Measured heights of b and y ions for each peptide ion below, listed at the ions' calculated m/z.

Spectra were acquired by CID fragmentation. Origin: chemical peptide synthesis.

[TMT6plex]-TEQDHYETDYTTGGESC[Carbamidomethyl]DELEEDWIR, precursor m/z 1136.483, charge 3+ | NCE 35
420.706 22 b5++
460.260 11 b2
474.282 30 y3
502.238 15 b6++
545.264 7 y8++
566.759 37 b7++
588.319 15 b3
589.309 15 y4
602.778 4 y9++
617.283 19 b8++
674.796 100 b9++
703.346 67 b4
718.352 26 y5
756.328 56 b10++
790.830 22 y12++
806.852 11 b11++
819.341 7 y13++
840.405 67 b5
847.394 48 y6
857.376 19 b12++
885.886 15 b13++
898.376 11 y15++
914.397 26 b14++
948.899 11 y16++
960.479 41 y7
978.918 59 b15++
1003.468 37 b6
1022.435 30 b16++
1030.431 11 y17++
1087.945 19 y18++
1089.521 56 y8
1102.450 26 b17++
1159.963 19 b18++
1202.990 7 y20++
1204.548 26 y9
1224.485 37 b19++
1233.558 11 b8
1281.027 33 b20++
1284.521 11 y21++
1345.548 37 b21++
1348.585 41 b9
1353.051 15 y22++
1364.579 30 y10
1410.069 15 b22++
1410.564 26 y23++
1451.611 70 y11
1467.583 52 b23++
1511.649 26 b10
1539.115 7 y25++
1560.622 11 b24++
1580.653 19 y12
1612.696 7 b11
1617.164 11 b25++
1637.675 26 y13
1694.696 44 y14
1795.744 30 y15
1896.792 19 y16

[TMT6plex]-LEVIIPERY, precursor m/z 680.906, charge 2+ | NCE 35
338.182 30 y2
339.184 4 y5++
343.254 20 b1
445.261 1 y7++
467.225 1 y3
472.297 60 b2
509.782 3 y8++
564.278 35 y4
571.365 50 b3
590.369 60 b8++
684.449 62 b4
790.446 31 y6
797.533 100 b5
889.514 44 y7
894.586 1 b6
1018.557 42 y8
1023.629 25 b7

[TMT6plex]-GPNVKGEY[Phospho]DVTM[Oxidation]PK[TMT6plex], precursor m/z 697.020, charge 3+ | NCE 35
310.686 2 y3++
361.209 4 y4++
363.229 2 b5++
376.276 20 y1
410.744 1 y5++
456.261 3 b7++
468.257 1 y6++
473.328 100 y2
498.287 2 b3
577.776 5 b8++
589.772 7 y7++
597.356 5 b4
620.364 20 y3
635.289 18 b9++
654.293 11 y8++
682.804 17 y9++
684.824 31 b10++
721.412 27 y4
725.451 10 b5
735.347 13 b11++
746.851 3 y10++
782.472 4 b6
796.386 1 y11++
808.865 39 b12++
820.480 10 y5
853.407 2 y12++
857.391 4 b13++
901.933 5 y13++
911.515 6 b7
935.507 8 y6
1154.544 1 b8
1178.537 2 y7
1269.571 2 b9
1364.601 1 y9
1368.640 3 b10

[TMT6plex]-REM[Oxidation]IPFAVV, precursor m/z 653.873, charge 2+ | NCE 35
217.155 3 y2
386.271 2 b1
388.220 2 b4++
436.747 2 b5++
510.281 15 b6++
515.314 3 b2
532.313 11 y5
545.799 70 b7++
595.334 100 b8++
662.349 2 b3
775.433 9 b4
1019.555 3 b6
1090.592 10 b7

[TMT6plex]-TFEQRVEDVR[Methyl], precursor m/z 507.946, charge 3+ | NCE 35
189.135 2 y1
288.203 46 y2
446.248 1 b5++
458.254 11 y7++
560.303 1 b7++
607.329 10 b3
617.817 100 b8++
667.351 2 b9++